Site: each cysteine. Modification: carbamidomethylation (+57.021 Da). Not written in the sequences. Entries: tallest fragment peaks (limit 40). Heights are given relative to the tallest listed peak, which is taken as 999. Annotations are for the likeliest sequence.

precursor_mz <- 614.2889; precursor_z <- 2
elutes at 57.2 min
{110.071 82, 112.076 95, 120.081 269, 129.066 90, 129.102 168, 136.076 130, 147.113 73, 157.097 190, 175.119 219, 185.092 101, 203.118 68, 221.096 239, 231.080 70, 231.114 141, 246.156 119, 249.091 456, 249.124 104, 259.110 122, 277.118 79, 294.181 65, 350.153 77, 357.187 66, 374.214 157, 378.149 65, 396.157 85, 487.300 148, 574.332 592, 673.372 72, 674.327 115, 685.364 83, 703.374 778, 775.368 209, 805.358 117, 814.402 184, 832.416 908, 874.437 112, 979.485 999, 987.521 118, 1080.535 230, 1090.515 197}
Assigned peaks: y1+ +R (175.12) | y2+ +A (246.16) | y3+ +Q (374.21) | y4+ +L (487.30) | y5+ +S (574.33) | y6+ +E (703.37) | y7+ +E (832.42) | y8+ +F (979.49) | y9+ +T (1080.54) | b2+ +M[Oxidation]T (249.09) | b3+ +F (396.16) | y3-NH3+ (357.19) | y6-H2O+ (685.36) | y7-H2O+ (814.40) | b2-CH4SO+ (185.09) | b2-H2O+ (231.08) | b3-H2O+ (378.15) | a2+ (221.10) | TF-H2O internal (231.11) | TF internal (249.12) | FE-H2O internal (259.11) | FE internal (277.12) | imm F (120.08)
Possible sequences: {"M[Oxidation]TFEESLQAR": 0.99}
Modified residues: oxidation on M1
Formula: C51H82N14O19S
Monoisotopic mass: 1226.5601 Da
Error: +2.5 ppm

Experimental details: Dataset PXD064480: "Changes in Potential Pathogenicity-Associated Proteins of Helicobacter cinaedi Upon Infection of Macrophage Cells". Sampled organism(s): Helicobacter cinaedi CCUG 18818 = ATCC BAA-847. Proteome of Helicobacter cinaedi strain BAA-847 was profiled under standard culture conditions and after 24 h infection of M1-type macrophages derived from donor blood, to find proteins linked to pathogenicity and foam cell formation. Conditions of this sample: strain: ATCC BAA-847. Proteins were proteolysed with trypsin. Instrument = Q Exactive HF.